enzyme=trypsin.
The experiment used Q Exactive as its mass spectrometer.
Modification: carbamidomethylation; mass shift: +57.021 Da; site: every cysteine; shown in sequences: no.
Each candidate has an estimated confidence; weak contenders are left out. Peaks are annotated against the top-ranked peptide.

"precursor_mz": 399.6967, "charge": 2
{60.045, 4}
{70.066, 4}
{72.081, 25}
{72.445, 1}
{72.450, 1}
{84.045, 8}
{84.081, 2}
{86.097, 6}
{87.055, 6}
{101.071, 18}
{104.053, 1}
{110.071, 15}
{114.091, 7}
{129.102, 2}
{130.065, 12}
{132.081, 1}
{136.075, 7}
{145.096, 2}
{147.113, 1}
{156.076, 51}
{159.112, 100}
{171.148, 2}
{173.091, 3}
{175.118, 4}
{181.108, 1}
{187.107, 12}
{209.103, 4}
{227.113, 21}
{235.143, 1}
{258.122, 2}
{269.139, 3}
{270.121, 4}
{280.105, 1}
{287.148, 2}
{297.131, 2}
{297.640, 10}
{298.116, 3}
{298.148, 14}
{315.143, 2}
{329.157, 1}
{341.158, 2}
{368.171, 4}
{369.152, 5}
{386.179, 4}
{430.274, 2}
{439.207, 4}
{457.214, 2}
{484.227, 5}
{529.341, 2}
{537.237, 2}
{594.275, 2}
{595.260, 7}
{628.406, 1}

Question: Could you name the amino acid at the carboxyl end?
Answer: The residue is histidine (H).

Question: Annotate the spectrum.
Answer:
156.076  y(1)
227.113  y(2)
298.148  y(3)
484.227  y(4)
187.107  b(2)
209.103  y(2)-H2O
595.260  y(5)-NH3
60.045  a(1)
159.112  a(2)
258.122  int WA
287.148  int QW-CO
315.143  int QW
329.157  int WAA
386.179  int QWA
457.214  int QWAA
72.081  immonium V
84.045  immonium Q-NH3
101.071  immonium Q
110.071  immonium H

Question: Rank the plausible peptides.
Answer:
* SVQWAAH (99%)

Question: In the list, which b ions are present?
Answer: b2.

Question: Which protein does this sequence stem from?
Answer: Cysteine desulfurase IscS (iscS, A0A0K2GIC1), residues 399 to 405.

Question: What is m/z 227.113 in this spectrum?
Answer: m/z 227.113 corresponds to y(2), i.e. the last 2 residues (AH), charge 1+.